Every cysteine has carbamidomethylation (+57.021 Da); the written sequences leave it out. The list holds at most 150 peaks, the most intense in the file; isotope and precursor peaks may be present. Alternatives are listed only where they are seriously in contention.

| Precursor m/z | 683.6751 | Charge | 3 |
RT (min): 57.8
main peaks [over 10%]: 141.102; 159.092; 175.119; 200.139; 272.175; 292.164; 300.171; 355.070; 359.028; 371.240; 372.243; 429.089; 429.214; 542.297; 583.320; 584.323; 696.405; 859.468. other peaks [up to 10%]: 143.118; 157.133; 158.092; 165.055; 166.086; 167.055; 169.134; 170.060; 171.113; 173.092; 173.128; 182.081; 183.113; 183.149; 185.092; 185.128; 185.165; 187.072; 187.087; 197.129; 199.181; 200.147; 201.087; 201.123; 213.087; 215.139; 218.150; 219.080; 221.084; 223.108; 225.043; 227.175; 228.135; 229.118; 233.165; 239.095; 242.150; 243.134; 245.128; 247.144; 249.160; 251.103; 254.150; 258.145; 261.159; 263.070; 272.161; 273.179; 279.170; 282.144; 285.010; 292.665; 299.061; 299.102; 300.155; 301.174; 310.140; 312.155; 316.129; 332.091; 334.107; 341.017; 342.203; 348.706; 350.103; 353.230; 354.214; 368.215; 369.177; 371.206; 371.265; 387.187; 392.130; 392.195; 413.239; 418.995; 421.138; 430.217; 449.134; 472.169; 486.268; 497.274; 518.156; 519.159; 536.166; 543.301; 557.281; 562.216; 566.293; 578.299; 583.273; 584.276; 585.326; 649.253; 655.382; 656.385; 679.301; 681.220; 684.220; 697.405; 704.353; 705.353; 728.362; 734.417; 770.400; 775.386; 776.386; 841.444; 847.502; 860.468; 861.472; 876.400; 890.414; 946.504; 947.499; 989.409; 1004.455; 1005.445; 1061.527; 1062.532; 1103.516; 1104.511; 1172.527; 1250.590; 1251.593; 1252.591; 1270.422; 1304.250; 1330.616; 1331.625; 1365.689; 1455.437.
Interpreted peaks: 158.09 y1-17 | 159.09 W immonium | 169.13 internal PV-28 | 175.12 y1 | 185.09 internal PD-28 | 187.07 internal DA | 197.13 internal PV | 199.18 internal LI-28 | 201.12 internal ID-28 | 213.09 internal PD | 215.14 internal EL-28 | 219.08 internal AM[Oxidation] | 223.11 internal SY-28 | 227.18 internal LI | 229.12 internal ID | 243.13 internal EL | 251.10 internal SY | 263.07 internal M[Oxidation]D | 272.18 a2 | 273.18 a2 isotope | 292.16 y5^2 | 292.67 y5^2 isotope | 300.16 internal IDA | 300.17 b2 | 301.17 b2 isotope | 310.14 internal PDP | 312.16 internal DPV | 316.13 internal WE | 332.09 internal M[Oxidation]DS-18 | 334.11 internal DAM[Oxidation] | 342.20 internal LID | 348.71 y6^2 | 350.10 internal M[Oxidation]DS | 353.23 y3-18 | 354.21 y3-17 | 371.24 y3 | 372.24 y3 isotope | 413.24 internal LIDA | 421.14 internal AM[Oxidation]DS | 429.21 b3 | 430.22 b3 isotope | 449.13 internal DAM[Oxidation]D | 486.27 y4 | 542.30 b4 | 543.30 b4 isotope | 566.29 y5-17 | 583.32 y5 | 584.32 y5 isotope | 585.33 y5 2nd isotope | 655.38 b5 | 656.39 b5 isotope | 696.41 y6 | 697.41 y6 isotope | 841.44 b7 | 859.47 y7 | 860.47 y7 isotope | 861.47 y7 2nd isotope | 946.50 y8 | 1061.53 y9 | 1062.53 y9 isotope | 1103.52 b9 | 1104.51 b9 isotope | 1172.53 b10-18
Ranking:
1. IWELIDAM[Oxidation]DSYIPDPVR	firm, 99%
Modifications: oxidation on M8 | Formula: C93H141N21O29S | Theoretical neutral mass: 2047.9925 Da | Precursor mass error: +5.4 ppm | Bond coverage: 13 of 16 | From protein: Elongation factor Tu (tuf, B5Y989) | Location: 199-215 | Observed mass: 2048.003 Da | Order not fixed by the main ion series: I1-W2, D6-A7, P15-V16

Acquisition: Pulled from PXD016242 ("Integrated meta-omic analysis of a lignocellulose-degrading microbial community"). Recorded for this sample: organism: SEM1b microbial consortium (Ruminiclostridium thermocellum, Coprothermobacter proteolyticus, Methanothermobacter thermautotrophicus and others); material: cells from culture; medium: spruce cellulose medium; time: 38 h. The protease here was trypsin. Peptides were fragmented with HCD and the spectra were recorded on Q Exactive.